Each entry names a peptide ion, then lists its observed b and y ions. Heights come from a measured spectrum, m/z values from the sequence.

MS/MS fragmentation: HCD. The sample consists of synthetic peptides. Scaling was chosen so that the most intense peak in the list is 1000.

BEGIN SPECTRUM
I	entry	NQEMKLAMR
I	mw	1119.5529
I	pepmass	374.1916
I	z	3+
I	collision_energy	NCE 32
mass/charge | relative abundance | Ion
:--- | :--- | :---
175.119 | 550 | y1
189.102 | 26 | y3^2
243.109 | 62 | b2
245.644 | 19 | y4^2
306.159 | 444 | y2
309.691 | 93 | y5^2
372.151 | 30 | b3
375.212 | 101 | y6^2
377.197 | 1000 | y3
439.733 | 7 | y7^2
490.281 | 694 | y4
503.762 | 5 | y8^2
618.376 | 183 | y5
744.371 | 5 | b6
749.416 | 46 | y6
878.459 | 7 | y7
END SPECTRUM

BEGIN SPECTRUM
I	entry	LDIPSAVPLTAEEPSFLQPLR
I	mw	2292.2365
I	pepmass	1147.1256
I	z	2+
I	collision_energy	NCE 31
mass/charge | relative abundance | Ion
:--- | :--- | :---
175.119 | 69 | y1
229.118 | 84 | b2
342.202 | 67 | b3
385.256 | 203 | y3
439.255 | 57 | b4
513.314 | 65 | y4
526.287 | 19 | b5
597.324 | 128 | b6
626.398 | 40 | y5
696.393 | 211 | b7
773.467 | 27 | y6
793.445 | 11 | b8
799.433 | 66 | y14^2
860.499 | 14 | y7
957.552 | 405 | y8
976.528 | 15 | y18^2
1086.594 | 133 | y9
1215.637 | 100 | y10
1286.674 | 116 | y11
1387.722 | 110 | y12
1597.858 | 1000 | y14
1696.927 | 68 | y15
1767.964 | 10 | y16
1952.049 | 16 | y18
END SPECTRUM

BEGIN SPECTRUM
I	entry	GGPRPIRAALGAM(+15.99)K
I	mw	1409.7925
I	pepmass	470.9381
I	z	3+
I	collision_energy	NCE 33
mass/charge | relative abundance | Ion
:--- | :--- | :---
115.050 | 13 | b2
147.113 | 185 | y1
212.103 | 7 | b3
233.132 | 9 | b5^2
294.148 | 40 | y2
365.185 | 8 | y3
367.725 | 73 | b7^2
368.204 | 29 | b4
403.243 | 8 | b8^2
422.207 | 26 | y4
438.762 | 33 | b9^2
465.257 | 91 | b5
473.779 | 3 | y9^2
495.304 | 38 | b10^2
522.305 | 45 | y10^2
523.815 | 388 | b11^2
535.291 | 18 | y5
559.333 | 1000 | b12^2
578.341 | 23 | b6
606.328 | 9 | y6
632.851 | 235 | b13^2
677.365 | 10 | y7
1117.659 | 5 | b12
END SPECTRUM

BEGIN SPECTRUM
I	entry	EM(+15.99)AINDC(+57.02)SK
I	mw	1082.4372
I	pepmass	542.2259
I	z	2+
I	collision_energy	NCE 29
mass/charge | relative abundance | Ion
:--- | :--- | :---
147.113 | 237 | y1
234.145 | 32 | y2
277.085 | 149 | b2
348.122 | 48 | b3
394.175 | 178 | y3
509.202 | 182 | y4
623.245 | 1000 | y5
736.329 | 384 | y6
807.367 | 760 | y7
END SPECTRUM

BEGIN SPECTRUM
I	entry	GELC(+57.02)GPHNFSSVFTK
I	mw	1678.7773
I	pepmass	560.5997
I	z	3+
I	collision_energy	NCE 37
mass/charge | relative abundance | Ion
:--- | :--- | :---
147.113 | 590 | y1
187.071 | 1000 | b2
248.160 | 946 | y2
300.155 | 124 | b3
395.229 | 627 | y3
494.297 | 106 | y4
533.769 | 434 | y9^2
581.329 | 156 | y5
582.296 | 184 | y10^2
610.807 | 318 | y11^2
668.361 | 265 | y6
690.822 | 541 | y12^2
747.364 | 262 | y13^2
815.430 | 260 | y7
929.473 | 430 | y8
1066.532 | 137 | y9
1163.584 | 52 | y10
1220.606 | 83 | y11
END SPECTRUM

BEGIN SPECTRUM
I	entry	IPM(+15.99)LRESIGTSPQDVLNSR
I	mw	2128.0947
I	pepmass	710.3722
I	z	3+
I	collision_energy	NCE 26
mass/charge | relative abundance | Ion
:--- | :--- | :---
175.119 | 18 | y1
211.144 | 32 | b2
262.151 | 28 | y2
358.180 | 9 | b3
376.194 | 68 | y3
378.707 | 7 | b6^2
416.220 | 9 | y7^2
422.223 | 42 | b7^2
464.746 | 1000 | y8^2
478.765 | 31 | b8^2
489.278 | 164 | y4
507.276 | 36 | b9^2
508.262 | 229 | y9^2
557.800 | 64 | b10^2
558.786 | 19 | y10^2
588.346 | 123 | y5
601.316 | 146 | b11^2
649.842 | 7 | b12^2
703.373 | 266 | y6
713.872 | 31 | b13^2
771.385 | 63 | b14^2
820.919 | 33 | b15^2
829.926 | 25 | y15^2
831.432 | 127 | y7
843.439 | 48 | b7
877.461 | 12 | b16^2
886.469 | 33 | y16^2
928.485 | 686 | y8
934.483 | 9 | b17^2
956.523 | 67 | b8
959.986 | 72 | y17^2
977.999 | 7 | b18^2
1008.513 | 150 | y18^2
1013.545 | 46 | b9
1015.517 | 99 | y9
1114.593 | 100 | b10
1116.564 | 29 | y10
1173.586 | 67 | y11
1201.625 | 268 | b11
END SPECTRUM

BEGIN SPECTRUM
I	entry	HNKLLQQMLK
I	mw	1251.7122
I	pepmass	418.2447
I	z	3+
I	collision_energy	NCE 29
mass/charge | relative abundance | Ion
:--- | :--- | :---
147.113 | 1000 | y1
247.148 | 131 | b4^2
252.109 | 228 | b2
260.197 | 161 | y2
303.690 | 118 | b5^2
367.719 | 51 | b6^2
380.204 | 184 | b3
391.237 | 146 | y3
431.748 | 165 | b7^2
493.288 | 141 | b4
497.269 | 133 | b8^2
501.312 | 44 | y8^2
519.296 | 153 | y4
606.372 | 57 | b5
647.354 | 177 | y5
734.431 | 117 | b6
760.439 | 139 | y6
862.489 | 30 | b7
873.523 | 91 | y7
END SPECTRUM